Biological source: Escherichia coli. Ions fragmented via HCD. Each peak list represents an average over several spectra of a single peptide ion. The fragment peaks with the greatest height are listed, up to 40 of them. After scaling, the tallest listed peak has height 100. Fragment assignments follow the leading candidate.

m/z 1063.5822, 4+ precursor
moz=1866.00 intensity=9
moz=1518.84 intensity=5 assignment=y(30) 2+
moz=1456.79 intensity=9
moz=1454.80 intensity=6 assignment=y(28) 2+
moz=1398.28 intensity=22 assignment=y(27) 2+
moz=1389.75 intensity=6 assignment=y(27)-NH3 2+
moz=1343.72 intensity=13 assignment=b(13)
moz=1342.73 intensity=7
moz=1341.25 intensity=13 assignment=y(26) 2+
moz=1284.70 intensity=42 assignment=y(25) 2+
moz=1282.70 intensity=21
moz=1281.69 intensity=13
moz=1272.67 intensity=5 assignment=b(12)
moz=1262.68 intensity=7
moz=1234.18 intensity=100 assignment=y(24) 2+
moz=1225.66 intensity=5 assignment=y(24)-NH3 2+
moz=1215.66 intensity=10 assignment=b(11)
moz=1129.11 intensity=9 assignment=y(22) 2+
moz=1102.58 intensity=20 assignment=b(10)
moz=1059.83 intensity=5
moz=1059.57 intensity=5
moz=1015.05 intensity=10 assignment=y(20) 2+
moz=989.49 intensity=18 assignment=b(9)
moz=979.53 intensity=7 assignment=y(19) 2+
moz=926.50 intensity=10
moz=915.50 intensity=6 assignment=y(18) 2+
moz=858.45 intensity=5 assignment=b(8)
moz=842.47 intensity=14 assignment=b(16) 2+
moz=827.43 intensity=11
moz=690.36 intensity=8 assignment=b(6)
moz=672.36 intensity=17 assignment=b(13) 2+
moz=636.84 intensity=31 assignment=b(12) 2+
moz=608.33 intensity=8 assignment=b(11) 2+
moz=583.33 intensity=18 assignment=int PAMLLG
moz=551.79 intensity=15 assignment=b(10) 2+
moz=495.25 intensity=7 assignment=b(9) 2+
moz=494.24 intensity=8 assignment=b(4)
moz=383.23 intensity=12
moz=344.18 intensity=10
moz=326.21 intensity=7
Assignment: DQLHPVPAMLLGALNLTPIEVAQAFQTIASGGNRAPLSALR (high, 90%)
Modified residues: none
Chemical formula: C189H312N54O55S
Theoretical neutral mass: 4250.2998 Da
Explained intensity: 77%
Protein's organism: Escherichia coli
Residues the ladder does not order: D1-H4, P5-V6, P7-A8, P18-I19, E20-V21, A24-R41